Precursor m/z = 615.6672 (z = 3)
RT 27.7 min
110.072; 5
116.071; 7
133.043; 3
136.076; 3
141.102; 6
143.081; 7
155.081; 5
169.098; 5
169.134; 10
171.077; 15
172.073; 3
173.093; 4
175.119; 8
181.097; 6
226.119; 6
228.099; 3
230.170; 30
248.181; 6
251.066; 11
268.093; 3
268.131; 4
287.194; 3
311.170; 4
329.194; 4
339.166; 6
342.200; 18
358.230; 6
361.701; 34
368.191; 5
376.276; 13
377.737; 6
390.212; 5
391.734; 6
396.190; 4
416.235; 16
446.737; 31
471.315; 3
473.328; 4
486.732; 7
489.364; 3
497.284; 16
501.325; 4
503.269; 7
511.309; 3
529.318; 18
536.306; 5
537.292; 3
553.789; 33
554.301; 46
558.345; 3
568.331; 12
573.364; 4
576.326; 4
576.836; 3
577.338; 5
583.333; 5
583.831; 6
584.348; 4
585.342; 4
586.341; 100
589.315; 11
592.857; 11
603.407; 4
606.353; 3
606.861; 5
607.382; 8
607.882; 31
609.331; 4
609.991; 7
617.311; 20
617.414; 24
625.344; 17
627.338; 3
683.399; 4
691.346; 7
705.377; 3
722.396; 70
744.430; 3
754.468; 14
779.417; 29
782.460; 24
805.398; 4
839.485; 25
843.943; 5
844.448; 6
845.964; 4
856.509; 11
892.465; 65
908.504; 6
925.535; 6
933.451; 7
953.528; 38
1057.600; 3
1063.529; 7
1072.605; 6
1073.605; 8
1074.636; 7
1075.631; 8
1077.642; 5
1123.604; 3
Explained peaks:
- y1 +R, 175.12
- y3 +GP, 329.19
- y5 +PA, 497.28
- y6 +G, 554.30
- y7 +A, 625.34
- y8 +P, 722.40
- y8^2, 361.70
- y9 +G, 779.42
- y9^2, 390.21
- y10 +P[+15.9949], 892.47
- y10^2, 446.74
- y12 +GN, 1063.53
- b1 +[+229.1629]-G, 287.19
- b2 +E, 416.24
- b3 +L, 529.32
- b4 +G, 586.34
- b5 +P, 683.40
- b6 +V, 782.46
- b7 +G, 839.49
- b8 +N, 953.53
- b10 +P[+15.9949]G, 1123.60
- b3-H2O, 511.31
- b4-H2O, 568.33
- a3, 501.33
- a4, 558.35
- a6, 754.47
- a8, 925.54
- parent-NH3^3, 609.99
- int PA-CO, 141.10
- int P[+15.9949]G-CO, 143.08
- int GP, 155.08
- int PA, 169.10
- int P[+15.9949]G, 171.08
- int GN, 172.07
- int GPA, 226.12
- int NP[+15.9949], 228.10
- int P[+15.9949]GP, 268.13
- int GPVG, 311.17
- int P[+15.9949]GPA, 339.17
- int PVGN, 368.19
- int P[+15.9949]GPAG, 396.19
- cleaved tag, 230.17
Matches:
* [+229.1629]-GELGPVGNP[+15.9949]GPAGPAGPR (strong)
Modified residues: a TMT 6/10/11-plex tag on the N-terminus and oxidation on P9
Formula: C77[13C]4H130N23[15N]O25
Cleavages seen: 15 of 17
Protein: Collagen alpha-2(I) chain (Col1a2, P02466)
Measured neutral mass: 1843.980 Da
Residues whose order the peaks leave open: P14-A15, G16-P17

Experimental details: Taxon: Rattus norvegicus. The peptides come from proteins digested with trypsin. Peptides were fragmented with HCD and the spectra were recorded on Q Exactive HF.